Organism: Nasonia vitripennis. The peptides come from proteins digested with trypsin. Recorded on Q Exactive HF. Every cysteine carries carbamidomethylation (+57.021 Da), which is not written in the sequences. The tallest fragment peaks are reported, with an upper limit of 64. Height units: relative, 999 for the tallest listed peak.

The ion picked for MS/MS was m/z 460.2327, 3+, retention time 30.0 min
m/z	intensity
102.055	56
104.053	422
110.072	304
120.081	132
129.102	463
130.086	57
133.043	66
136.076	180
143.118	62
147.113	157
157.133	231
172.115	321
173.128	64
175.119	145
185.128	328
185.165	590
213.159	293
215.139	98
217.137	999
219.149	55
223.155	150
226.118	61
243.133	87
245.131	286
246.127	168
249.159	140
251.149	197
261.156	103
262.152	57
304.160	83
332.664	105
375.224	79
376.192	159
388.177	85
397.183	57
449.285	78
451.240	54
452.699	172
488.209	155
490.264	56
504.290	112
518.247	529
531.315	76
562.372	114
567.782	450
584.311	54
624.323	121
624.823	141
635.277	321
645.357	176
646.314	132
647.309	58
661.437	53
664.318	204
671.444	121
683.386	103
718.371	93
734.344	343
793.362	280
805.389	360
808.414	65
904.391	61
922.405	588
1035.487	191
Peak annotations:
175.119: y1 +R
262.152: y2 +S
376.192: y3 +N
504.290: y4 +K
664.318: y5 +C
332.664: y5++
793.362: y6 +E
397.183: y6++
922.405: y7 +E
1035.487: y8 +I
518.247: y8++
567.782: y9++ +V
624.323: y10++ +L
245.131: b2 +ML
646.314: y5-H2O
388.177: y6-H2O++
904.391: y7-H2O
452.699: y7-H2O++
217.137: a2
185.165: int(LV-CO)
213.159: int(LV)
215.139: int(IE-CO)
243.133: int(IE)
102.055: imm(E)
104.053: imm(M)
133.043: imm(C(cam))
624.823: y10++ isotope
Match: MLVIEECKNSR [very high, 99%]
Formula: C56H99N17O19S2 | Monoisotopic mass: 1377.6745 Da | Protein match: T-complex protein 1 subunit epsilon (100115898, A0A7M7G6V9) | Position in protein: 372-382 | Protein's organism: Nasonia vitripennis | Measured neutral mass: 1377.676 Da | Stretches of unproven order: none